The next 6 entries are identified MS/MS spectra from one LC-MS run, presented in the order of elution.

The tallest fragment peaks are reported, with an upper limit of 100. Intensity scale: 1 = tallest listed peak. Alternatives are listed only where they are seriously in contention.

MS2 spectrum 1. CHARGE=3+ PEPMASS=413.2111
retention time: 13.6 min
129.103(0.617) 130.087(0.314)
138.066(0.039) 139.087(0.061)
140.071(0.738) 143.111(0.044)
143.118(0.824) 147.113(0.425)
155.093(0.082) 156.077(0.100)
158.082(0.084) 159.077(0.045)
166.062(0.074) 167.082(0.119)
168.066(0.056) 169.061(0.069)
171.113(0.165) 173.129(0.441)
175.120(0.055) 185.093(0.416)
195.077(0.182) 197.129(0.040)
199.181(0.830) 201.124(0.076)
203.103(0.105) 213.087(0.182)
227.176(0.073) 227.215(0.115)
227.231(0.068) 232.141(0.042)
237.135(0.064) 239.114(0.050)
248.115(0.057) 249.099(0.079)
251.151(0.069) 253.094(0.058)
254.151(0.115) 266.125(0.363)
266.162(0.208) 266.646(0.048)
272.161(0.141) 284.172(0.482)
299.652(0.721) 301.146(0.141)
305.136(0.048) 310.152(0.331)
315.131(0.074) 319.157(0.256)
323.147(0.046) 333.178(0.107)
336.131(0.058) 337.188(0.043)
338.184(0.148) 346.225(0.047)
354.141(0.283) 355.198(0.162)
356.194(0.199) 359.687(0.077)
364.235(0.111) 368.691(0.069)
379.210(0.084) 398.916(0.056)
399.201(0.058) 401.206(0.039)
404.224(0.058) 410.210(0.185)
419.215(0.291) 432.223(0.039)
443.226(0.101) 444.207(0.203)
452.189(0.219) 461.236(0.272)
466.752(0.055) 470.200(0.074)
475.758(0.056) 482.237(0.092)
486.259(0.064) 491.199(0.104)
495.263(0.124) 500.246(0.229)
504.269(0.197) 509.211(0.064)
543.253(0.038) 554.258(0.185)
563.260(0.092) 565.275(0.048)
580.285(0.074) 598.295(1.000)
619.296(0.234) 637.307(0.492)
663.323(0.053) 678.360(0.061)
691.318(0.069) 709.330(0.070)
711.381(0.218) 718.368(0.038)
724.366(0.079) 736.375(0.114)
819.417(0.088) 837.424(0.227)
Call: ETGITVHTDHK
Probability: 99%
Mods: none
Protein: D-3-phosphoglycerate dehydrogenase (phgdh, F1QEY8)
Position in protein: 400-410
Assigned peaks: 129.103 = y1-H2O, 130.087 = y1-NH3, 147.113 = y1, 203.103 = a2, 213.087 = b2-H2O, 254.151 = internal-TGI-H2O, 266.162 = y2-H2O, 272.161 = internal-TGI, 284.172 = y2, 310.152 = y5-H2O^2, 319.157 = y5^2, 336.131 = internal-HTD-H2O, 338.184 = internal-TVH, 354.141 = internal-HTD, 359.687 = y6-H2O^2, 368.691 = y6^2, 399.201 = y3, 401.206 = b4, 410.210 = y7-H2O^2, 419.215 = y7^2, 466.752 = y8-H2O^2, 475.758 = y8^2, 482.237 = y4-H2O, 491.199 = internal-HTDH, 495.263 = y9-H2O^2, 500.246 = y4, 504.269 = y9^2, 619.296 = y5-H2O, 637.307 = y5, 718.368 = y6-H2O, 736.375 = y6, 819.417 = y7-H2O, 837.424 = y7
Likely co-fragmented peptide: ILHQEGK/2 at m/z 412.74, with 227.176 = b2, 333.178 = y3, 364.235 = b3, 461.236 = y4, 598.295 = y5, 678.360 = b6, 711.381 = y6

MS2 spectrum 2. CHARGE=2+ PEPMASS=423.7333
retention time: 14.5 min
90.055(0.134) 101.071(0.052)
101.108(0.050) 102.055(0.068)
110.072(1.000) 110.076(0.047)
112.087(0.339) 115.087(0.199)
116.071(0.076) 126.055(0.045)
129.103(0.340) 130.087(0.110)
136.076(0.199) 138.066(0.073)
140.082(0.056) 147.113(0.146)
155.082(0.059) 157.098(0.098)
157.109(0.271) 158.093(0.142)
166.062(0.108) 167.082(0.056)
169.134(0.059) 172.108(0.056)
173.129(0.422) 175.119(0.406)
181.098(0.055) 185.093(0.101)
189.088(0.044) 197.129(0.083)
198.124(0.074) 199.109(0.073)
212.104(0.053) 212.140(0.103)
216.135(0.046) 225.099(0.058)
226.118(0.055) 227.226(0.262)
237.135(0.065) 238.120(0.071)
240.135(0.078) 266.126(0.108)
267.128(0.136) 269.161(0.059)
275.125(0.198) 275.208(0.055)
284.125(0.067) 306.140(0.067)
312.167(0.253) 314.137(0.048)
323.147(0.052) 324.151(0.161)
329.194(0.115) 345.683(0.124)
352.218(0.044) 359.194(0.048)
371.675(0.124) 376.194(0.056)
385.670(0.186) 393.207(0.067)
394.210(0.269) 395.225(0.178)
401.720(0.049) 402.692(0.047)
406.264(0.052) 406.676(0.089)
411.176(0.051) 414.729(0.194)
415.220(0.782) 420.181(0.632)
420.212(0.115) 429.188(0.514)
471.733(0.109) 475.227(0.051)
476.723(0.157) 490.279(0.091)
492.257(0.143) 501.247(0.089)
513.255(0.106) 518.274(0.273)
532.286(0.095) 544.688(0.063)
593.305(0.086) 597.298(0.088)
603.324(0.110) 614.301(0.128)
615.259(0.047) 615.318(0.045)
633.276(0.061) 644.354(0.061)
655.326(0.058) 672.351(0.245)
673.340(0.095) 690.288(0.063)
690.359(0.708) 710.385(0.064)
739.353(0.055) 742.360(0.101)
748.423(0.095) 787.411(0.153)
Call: RPTYPGR
Probability: 99%
Mods: none
Protein: Y-box-binding protein 1 (ybx1, B5DE31)
Position in protein: 171-177
Assigned peaks: 112.087 = immonium R-NH3, 136.076 = immonium Y, 157.109 = y1-H2O, 158.093 = y1-NH3, 175.119 = y1, 237.135 = b2-NH3, 238.120 = y4-NH3^2, 312.167 = y3-NH3, 329.194 = y3, 345.683 = y6^2, 414.729 = parent-H2O^2, 415.220 = parent-NH3^2, 475.227 = y4-NH3, 490.279 = a4, 492.257 = y4, 501.247 = b4-NH3, 518.274 = b4, 593.305 = y5, 644.354 = a6, 655.326 = b6-NH3, 672.351 = b6, 690.359 = y6

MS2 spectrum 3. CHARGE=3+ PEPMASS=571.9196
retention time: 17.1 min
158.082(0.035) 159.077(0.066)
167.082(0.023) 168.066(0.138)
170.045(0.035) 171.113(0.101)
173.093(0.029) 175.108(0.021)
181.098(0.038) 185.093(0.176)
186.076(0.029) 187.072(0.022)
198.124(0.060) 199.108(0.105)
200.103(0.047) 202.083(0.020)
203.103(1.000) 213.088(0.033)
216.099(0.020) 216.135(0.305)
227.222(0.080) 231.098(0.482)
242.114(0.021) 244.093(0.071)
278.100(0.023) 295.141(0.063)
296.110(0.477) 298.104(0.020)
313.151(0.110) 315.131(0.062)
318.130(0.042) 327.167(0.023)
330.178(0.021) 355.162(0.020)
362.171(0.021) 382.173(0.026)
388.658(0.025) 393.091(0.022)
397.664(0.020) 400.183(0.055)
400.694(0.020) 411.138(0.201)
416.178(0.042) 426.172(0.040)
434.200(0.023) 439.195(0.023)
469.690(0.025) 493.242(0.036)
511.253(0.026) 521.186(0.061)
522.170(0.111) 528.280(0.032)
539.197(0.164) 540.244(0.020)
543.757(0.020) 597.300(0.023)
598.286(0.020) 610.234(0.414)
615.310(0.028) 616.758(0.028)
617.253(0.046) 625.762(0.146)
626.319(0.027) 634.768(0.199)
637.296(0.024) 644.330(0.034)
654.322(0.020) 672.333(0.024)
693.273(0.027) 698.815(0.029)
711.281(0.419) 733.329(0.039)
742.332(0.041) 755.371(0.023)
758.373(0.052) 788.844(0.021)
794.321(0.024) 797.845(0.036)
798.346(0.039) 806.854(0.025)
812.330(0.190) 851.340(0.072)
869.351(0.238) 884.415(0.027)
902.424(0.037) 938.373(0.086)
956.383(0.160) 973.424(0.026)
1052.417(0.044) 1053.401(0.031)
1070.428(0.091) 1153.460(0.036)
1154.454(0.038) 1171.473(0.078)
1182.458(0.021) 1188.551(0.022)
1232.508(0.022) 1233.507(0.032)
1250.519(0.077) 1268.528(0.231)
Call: TESKPTNSGTTAQDC[+45.9877]K
Probability: 90%
Protein: Double-stranded RNA-binding protein Staufen homolog 2 (stau2, Q7ZW47)
Position in protein: 585-600
Assigned peaks: 159.077 = internal-GT, 171.113 = internal-PT-CO, 173.093 = internal-TA, 181.098 = internal-PT-H2O, 198.124 = internal-SK-H2O, 199.108 = internal-PT, 200.103 = internal-AQ, 202.083 = internal-NS, 203.103 = a2, 213.088 = b2-H2O, 216.099 = internal-TN, 216.135 = internal-SK, 231.098 = b2, 244.093 = internal-QD, 278.100 = y2-H2O, 295.141 = internal-PTN-H2O, 296.110 = y2, 313.151 = internal-PTN, 315.131 = internal-AQD, 318.130 = b3, 393.091 = internal-QDC[+45.9877], 397.664 = y7-H2O^2, 400.183 = internal-PTNS, 411.138 = y3, 416.178 = internal-TAQD, 426.172 = y8-H2O^2, 469.690 = y9-H2O^2, 521.186 = y4-H2O, 522.170 = y4-NH3, 539.197 = y4, 543.757 = b11-H2O^2, 610.234 = y5, 625.762 = y12-H2O^2, 626.319 = b6-H2O, 634.768 = y12^2, 644.330 = b6, 693.273 = y6-H2O, 698.815 = y13^2, 711.281 = y6, 733.329 = y14-H2O^2, 742.332 = y14^2, 758.373 = b7, 794.321 = y7-H2O, 797.845 = y15-H2O^2, 798.346 = y15-NH3^2, 806.854 = y15^2, 812.330 = y7, 851.340 = y8-H2O, 869.351 = y8, 884.415 = b9-H2O, 902.424 = b9, 938.373 = y9-H2O, 956.383 = y9, 1052.417 = y10-H2O, 1053.401 = y10-NH3, 1070.428 = y10, 1153.460 = y11-H2O, 1154.454 = y11-NH3, 1171.473 = y11, 1250.519 = y12-H2O, 1268.528 = y12

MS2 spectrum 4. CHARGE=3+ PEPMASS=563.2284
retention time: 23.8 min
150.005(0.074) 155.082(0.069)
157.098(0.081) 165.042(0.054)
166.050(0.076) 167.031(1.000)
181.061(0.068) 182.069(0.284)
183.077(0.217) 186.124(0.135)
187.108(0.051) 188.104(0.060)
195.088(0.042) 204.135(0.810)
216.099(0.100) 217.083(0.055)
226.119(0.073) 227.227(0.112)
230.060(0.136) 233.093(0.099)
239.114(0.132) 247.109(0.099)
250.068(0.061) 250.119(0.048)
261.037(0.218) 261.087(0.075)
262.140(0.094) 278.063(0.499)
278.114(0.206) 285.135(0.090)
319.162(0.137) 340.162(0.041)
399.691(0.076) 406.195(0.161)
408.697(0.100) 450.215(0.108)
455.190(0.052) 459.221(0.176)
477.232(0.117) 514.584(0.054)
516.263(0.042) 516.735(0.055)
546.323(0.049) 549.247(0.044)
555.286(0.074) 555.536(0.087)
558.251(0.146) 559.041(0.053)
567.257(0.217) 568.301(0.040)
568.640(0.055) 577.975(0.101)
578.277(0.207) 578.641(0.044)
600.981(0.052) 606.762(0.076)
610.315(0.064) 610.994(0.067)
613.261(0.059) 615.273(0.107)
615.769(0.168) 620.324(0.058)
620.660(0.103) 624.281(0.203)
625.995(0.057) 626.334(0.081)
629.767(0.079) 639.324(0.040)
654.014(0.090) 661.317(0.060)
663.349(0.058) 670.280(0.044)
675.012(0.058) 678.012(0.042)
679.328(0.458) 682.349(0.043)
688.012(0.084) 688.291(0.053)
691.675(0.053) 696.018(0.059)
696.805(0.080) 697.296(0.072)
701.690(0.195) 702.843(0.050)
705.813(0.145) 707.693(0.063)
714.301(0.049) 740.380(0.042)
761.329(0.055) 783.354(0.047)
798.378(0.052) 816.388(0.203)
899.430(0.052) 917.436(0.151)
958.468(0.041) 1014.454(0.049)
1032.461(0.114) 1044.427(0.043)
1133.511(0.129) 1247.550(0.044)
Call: C[+45.9877]QYNTDTHTTASDGK
Probability: 90%
Protein: Protein angel homolog 1 (angel1, A0A8M9Q6S3)
Position in protein: 505-519
Assigned peaks: 186.124 = y2-H2O, 187.108 = y2-NH3, 188.104 = internal-NT-CO, 195.088 = y4-NH3^2, 204.135 = y2, 216.099 = internal-NT, 217.083 = internal-TD, 239.114 = internal-TH, 250.068 = a2, 250.119 = internal-YN-CO, 261.037 = b2-NH3, 278.063 = b2, 278.114 = internal-YN, 319.162 = y3, 340.162 = internal-THT, 399.691 = y8-H2O^2, 406.195 = y4, 408.697 = y8^2, 450.215 = y9-H2O^2, 455.190 = internal-TDTH, 459.221 = y9^2, 477.232 = y5, 516.735 = y10^2, 558.251 = y11-H2O^2, 567.257 = y11^2, 578.277 = y6, 615.273 = y12-H2O^2, 615.769 = y12-NH3^2, 624.281 = y12^2, 661.317 = y7-H2O, 679.328 = y7, 696.805 = y13-H2O^2, 697.296 = y13-NH3^2, 705.813 = y13^2, 761.329 = y14-NH3^2, 798.378 = y8-H2O, 816.388 = y8, 899.430 = y9-H2O, 917.436 = y9, 1014.454 = y10-H2O, 1032.461 = y10, 1133.511 = y11, 1247.550 = y12

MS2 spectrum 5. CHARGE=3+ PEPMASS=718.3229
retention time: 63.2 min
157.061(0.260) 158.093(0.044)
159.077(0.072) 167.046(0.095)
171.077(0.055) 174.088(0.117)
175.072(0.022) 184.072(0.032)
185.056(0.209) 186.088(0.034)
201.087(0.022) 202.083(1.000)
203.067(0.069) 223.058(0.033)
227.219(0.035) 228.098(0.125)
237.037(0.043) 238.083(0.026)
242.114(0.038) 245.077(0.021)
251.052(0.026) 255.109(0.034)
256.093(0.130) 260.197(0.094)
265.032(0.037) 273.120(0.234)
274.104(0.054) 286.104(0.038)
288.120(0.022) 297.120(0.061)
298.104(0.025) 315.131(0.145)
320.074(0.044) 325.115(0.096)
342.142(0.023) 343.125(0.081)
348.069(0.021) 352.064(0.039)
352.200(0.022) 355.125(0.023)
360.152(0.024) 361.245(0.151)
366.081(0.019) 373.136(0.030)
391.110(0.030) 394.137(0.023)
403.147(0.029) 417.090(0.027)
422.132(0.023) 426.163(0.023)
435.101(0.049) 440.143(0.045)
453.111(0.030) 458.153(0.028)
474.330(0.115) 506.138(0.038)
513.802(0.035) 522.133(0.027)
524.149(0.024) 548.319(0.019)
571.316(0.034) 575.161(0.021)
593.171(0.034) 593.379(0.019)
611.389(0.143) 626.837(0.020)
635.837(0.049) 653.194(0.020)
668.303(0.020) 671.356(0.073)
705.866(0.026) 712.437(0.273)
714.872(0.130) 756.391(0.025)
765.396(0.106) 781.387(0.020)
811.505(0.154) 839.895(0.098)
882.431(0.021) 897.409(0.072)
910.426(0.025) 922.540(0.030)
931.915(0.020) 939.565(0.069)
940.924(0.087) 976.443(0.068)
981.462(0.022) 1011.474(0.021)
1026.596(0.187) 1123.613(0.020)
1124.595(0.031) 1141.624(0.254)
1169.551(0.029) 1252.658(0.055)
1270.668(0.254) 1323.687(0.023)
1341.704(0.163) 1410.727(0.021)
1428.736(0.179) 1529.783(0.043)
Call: SNASDC[+45.9877]TSAEDSQVTHLTLK
Probability: 90%
Assigned peaks: 158.093 = internal-NA-CO, 159.077 = internal-AS, 174.088 = a2, 175.072 = internal-SD-CO, 184.072 = b2-H2O, 185.056 = b2-NH3, 186.088 = internal-NA, 201.087 = internal-AE, 202.083 = b2, 203.067 = internal-SD, 223.058 = internal-C[+45.9877]T-CO, 237.037 = internal-DC[+45.9877]-CO, 245.077 = internal-ED, 251.052 = internal-C[+45.9877]T, 255.109 = b3-H2O, 256.093 = b3-NH3, 260.197 = y2, 265.032 = internal-DC[+45.9877], 273.120 = b3, 274.104 = internal-ASD, 288.120 = internal-SAE, 342.142 = b4-H2O, 343.125 = b4-NH3, 348.069 = internal-DC[+45.9877]T-H2O, 352.064 = internal-SDC[+45.9877], 352.200 = internal-THL, 360.152 = b4, 361.245 = y3, 366.081 = internal-DC[+45.9877]T, 403.147 = internal-SAED, 453.111 = internal-SDC[+45.9877]T, 458.153 = b5-NH3, 474.330 = y4, 513.802 = y9^2, 571.316 = y10^2, 593.379 = y5-H2O, 611.389 = y5, 626.837 = y11-H2O^2, 635.837 = y11^2, 671.356 = y12^2, 705.866 = y13-H2O^2, 712.437 = y6, 714.872 = y13^2, 756.391 = y14-H2O^2, 765.396 = y14^2, 811.505 = y7, 839.895 = y15^2, 897.409 = y16^2, 922.540 = y8-NH3, 931.915 = y17-H2O^2, 939.565 = y8, 940.924 = y17^2, 976.443 = y18^2, 1026.596 = y9, 1123.613 = y10-H2O, 1124.595 = y10-NH3, 1141.624 = y10, 1252.658 = y11-H2O, 1270.668 = y11, 1323.687 = y12-H2O, 1341.704 = y12, 1410.727 = y13-H2O, 1428.736 = y13, 1529.783 = y14

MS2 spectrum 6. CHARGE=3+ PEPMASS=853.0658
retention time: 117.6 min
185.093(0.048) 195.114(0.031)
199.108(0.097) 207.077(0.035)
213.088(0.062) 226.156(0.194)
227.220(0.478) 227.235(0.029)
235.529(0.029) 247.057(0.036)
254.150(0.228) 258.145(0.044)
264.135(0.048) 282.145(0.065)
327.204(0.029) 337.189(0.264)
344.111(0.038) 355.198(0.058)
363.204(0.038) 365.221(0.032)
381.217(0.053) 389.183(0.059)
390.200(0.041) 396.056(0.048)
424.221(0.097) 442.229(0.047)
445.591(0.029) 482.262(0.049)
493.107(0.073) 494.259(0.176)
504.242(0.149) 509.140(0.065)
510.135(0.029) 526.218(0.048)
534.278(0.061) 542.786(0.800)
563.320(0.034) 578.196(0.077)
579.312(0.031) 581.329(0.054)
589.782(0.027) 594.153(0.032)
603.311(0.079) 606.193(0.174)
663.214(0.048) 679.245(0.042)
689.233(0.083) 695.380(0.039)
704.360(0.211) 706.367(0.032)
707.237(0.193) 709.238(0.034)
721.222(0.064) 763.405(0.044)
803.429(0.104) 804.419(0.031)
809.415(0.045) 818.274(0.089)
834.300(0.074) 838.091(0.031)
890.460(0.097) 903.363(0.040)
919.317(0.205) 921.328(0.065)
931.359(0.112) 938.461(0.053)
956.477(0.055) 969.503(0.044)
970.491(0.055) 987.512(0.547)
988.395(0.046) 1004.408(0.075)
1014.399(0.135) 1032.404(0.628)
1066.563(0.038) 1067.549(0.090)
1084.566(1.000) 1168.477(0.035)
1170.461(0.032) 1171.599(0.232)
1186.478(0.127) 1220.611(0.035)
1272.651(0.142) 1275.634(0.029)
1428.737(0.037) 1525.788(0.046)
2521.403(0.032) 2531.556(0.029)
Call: TPPC[+45.9877]C[+45.9877]LPDIPGVTSPPSVTVNNEK
Probability: 90%
Protein: Eukaryotic translation initiation factor 4E-binding protein 1 (eif4ebp1, Q6PFS8)
Position in protein: 67-90
Assigned peaks: 185.093 = internal-SP, 195.114 = internal-PP, 199.108 = b2, 213.088 = internal-PD, 247.057 = internal-PC[+45.9877], 254.150 = internal-PGV, 258.145 = y2-H2O, 264.135 = internal-SPP-H2O, 282.145 = internal-SPP, 344.111 = internal-PPC[+45.9877], 355.198 = internal-PGVT, 381.217 = internal-PPSV, 390.200 = y3, 396.056 = internal-PC[+45.9877]C[+45.9877], 442.229 = internal-PGVTS, 482.262 = internal-PPSVT, 493.107 = internal-PPC[+45.9877]C[+45.9877], 494.259 = y9^2, 504.242 = y4, 509.140 = internal-PC[+45.9877]C[+45.9877]L, 534.278 = y10-NH3^2, 542.786 = y10^2, 579.312 = internal-PDIPGV, 581.329 = internal-PPSVTV, 594.153 = b5, 603.311 = y5, 606.193 = internal-PPC[+45.9877]C[+45.9877]L, 679.245 = a6, 689.233 = b6-H2O, 704.360 = y6, 707.237 = b6, 721.222 = internal-PC[+45.9877]C[+45.9877]LPD, 763.405 = y15^2, 803.429 = y7, 890.460 = y8, 919.317 = b8, 969.503 = y9-H2O, 970.491 = y9-NH3, 987.512 = y9, 1004.408 = a9, 1014.399 = b9-H2O, 1032.404 = b9, 1066.563 = y10-H2O, 1067.549 = y10-NH3, 1084.566 = y10, 1168.477 = b11-H2O, 1171.599 = y11, 1186.478 = b11, 1272.651 = y12, 1428.737 = y14, 1525.788 = y15

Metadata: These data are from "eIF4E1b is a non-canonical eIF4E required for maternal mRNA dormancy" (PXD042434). The sample derives from Danio rerio. The proteins were cleaved with trypsin. Fragmentation technique: HCD.